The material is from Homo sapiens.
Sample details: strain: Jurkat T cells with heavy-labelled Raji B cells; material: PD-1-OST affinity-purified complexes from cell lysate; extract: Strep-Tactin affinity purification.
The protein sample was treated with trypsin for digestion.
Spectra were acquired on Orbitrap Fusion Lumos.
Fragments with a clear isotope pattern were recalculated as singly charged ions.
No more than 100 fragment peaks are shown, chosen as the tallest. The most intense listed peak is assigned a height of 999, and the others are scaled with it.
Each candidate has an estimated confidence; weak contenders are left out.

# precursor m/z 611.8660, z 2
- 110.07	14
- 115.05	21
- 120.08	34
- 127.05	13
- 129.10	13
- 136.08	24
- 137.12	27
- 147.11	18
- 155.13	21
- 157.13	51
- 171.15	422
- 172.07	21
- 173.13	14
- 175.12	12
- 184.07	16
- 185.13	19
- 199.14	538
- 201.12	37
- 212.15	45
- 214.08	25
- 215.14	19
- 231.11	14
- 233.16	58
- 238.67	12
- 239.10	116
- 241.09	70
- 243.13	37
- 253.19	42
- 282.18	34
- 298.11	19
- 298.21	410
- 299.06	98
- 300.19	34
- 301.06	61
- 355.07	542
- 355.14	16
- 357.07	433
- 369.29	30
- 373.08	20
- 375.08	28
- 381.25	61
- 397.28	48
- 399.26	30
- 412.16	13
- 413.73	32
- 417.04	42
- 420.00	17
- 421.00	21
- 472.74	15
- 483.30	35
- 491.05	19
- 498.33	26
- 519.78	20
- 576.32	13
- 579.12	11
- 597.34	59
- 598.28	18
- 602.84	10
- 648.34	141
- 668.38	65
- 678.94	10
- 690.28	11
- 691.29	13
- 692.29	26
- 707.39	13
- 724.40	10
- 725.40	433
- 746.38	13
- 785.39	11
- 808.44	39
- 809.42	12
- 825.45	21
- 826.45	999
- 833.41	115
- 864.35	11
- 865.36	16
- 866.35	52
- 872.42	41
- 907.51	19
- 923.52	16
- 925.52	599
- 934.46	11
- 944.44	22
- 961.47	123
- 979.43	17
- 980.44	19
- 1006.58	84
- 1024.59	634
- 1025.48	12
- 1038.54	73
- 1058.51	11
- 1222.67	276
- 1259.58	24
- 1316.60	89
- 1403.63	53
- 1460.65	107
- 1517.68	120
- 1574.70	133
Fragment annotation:
- 137.12: y1-H2O
- 155.13: y1
- 171.15: a2
- 173.13: internal VT-CO
- 199.14: b2
- 201.12: internal VT
- 212.15: y2
- 282.18: internal VVT-H2O
- 298.21: b3
- 300.19: internal VVT
- 369.29: a4
- 397.28: b4
- 399.26: internal VVVT
- 413.73: y9^2+
- 483.30: y5
- 498.33: b5
- 597.34: y6
- 668.38: y7
- 707.39: y8-H2O
- 725.40: y8
- 808.44: y9-H2O
- 809.42: y9-NH3
- 826.45: y9
- 907.51: y10-H2O
- 925.52: y10
- 1006.58: y11-H2O
- 1024.59: y11
Peptide: VVVVTGANTGIGK[Label:13C(6)15N(2)]
Confidence: almost certain, 99%
Modified residues: a heavy SILAC label on K13
Molecular formula: C47[13C]6H95N13[15N]2O17
Mass error: +0.2 ppm
Backbone bonds with an ion: 9 of 12
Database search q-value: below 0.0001
From protein: Retinol dehydrogenase 11 (RDH11, Q8TC12)
Residues: 43-55
Observed mass: 1221.717 Da
Order taken from the database: T9-I11